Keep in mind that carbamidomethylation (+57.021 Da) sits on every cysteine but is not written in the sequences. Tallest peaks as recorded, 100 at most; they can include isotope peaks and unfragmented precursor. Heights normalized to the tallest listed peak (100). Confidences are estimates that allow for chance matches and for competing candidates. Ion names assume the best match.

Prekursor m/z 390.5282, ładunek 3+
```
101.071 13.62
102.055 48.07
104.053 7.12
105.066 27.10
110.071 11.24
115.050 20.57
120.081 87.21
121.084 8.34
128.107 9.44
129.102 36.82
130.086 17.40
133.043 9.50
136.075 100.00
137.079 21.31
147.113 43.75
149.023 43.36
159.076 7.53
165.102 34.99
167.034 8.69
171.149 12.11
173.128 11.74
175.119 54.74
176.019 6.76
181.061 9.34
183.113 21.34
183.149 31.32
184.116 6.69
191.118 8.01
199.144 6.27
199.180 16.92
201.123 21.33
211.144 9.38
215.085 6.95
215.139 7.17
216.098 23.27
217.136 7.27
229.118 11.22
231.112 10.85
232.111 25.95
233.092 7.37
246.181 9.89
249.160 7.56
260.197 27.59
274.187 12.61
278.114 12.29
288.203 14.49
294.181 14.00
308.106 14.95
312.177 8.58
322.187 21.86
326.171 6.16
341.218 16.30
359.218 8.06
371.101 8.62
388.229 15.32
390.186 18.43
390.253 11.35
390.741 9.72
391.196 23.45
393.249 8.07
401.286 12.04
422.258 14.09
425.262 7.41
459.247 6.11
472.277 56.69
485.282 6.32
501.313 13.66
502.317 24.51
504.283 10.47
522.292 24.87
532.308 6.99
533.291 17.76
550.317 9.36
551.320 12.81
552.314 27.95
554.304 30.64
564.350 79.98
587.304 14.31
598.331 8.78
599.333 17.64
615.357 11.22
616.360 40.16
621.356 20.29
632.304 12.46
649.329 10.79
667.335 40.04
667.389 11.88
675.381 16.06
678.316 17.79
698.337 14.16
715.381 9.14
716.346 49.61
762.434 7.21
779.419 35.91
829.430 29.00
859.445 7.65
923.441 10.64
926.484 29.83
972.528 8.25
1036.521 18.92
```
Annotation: y1 at 175.119, y2 at 312.177, y3 at 459.247, y4 at 587.304, y5 at 716.346, y6 at 829.430, y7 at 926.484, b2 at 115.050, y5-H2O at 698.337, a3 at 216.098, Q immonium at 101.071, E immonium at 102.055, H immonium at 110.071, F immonium at 120.081, F immonium iso1 at 121.084
Potential peptides: {"GGEPIEQFHR": "99%"}
PTMs: none; Precursor mass error: +0.2 ppm; Explained intensity: 22%; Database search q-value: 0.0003; Observed mass: 1168.563 Da

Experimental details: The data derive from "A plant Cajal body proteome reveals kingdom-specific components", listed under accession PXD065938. The sample comes from Nicotiana benthamiana. Recorded for this sample: material: leaf nuclear fractions and isolated Cajal bodies; extract: fluorescence-activated sorted nuclei and particles, crosslink reversed; method: label-free, Orbitrap Exploris 480, top20 HCD; pooled peak list. Peptides were produced with trypsin as the protease. Processing: isotope clusters collapsed and converted to charge 1; other peaks left as measured.